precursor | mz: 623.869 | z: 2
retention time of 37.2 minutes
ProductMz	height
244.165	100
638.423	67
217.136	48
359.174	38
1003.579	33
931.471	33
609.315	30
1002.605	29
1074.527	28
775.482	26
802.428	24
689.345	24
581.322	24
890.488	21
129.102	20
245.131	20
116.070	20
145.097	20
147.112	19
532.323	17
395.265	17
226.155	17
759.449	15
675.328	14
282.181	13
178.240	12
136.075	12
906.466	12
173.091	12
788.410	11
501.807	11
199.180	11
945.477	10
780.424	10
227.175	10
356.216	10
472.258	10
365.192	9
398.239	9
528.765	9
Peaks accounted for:
  129.102 y1-H2O
  147.112 y1
  199.180 internal-LL-CO
  217.136 a2
  226.155 y2-H2O
  227.175 internal-LL
  244.165 y2
  245.131 b2
  282.181 internal-PAL
  359.174 b3
  365.192 internal-NLH
  395.265 internal-PALL
  472.258 b4
  501.807 y9++
  581.322 a5
  609.315 b5
  638.423 y6
  689.345 b6-NH3
  775.482 y7
  890.488 b8
  1002.605 y9
  1003.579 b9
Candidates, best first:
  MINLHPALLPK (99%)
Mods: none
Intensity explained: 68%
Bond coverage: 7 of 10
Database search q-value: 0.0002
Protein: Phosphoribosylglycinamide formyltransferase (purN, A0A246EX91)
Organism: Prevotella intermedia
Residues whose order the peaks leave open: M1-I2, P6-L8

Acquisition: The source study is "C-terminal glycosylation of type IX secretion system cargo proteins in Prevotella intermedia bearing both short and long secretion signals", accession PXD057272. The specimen is from Prevotella intermedia ATCC 25611 = DSM 20706. Sample conditions: strain: ATCC 25611; medium: brain-heart infusion and tryptic soy broth with hemin, vitamin K and cysteine; time: 24 h growth. Cleavage enzyme: trypsin. Instrument: Orbitrap Fusion Lumos; fragmentation: HCD.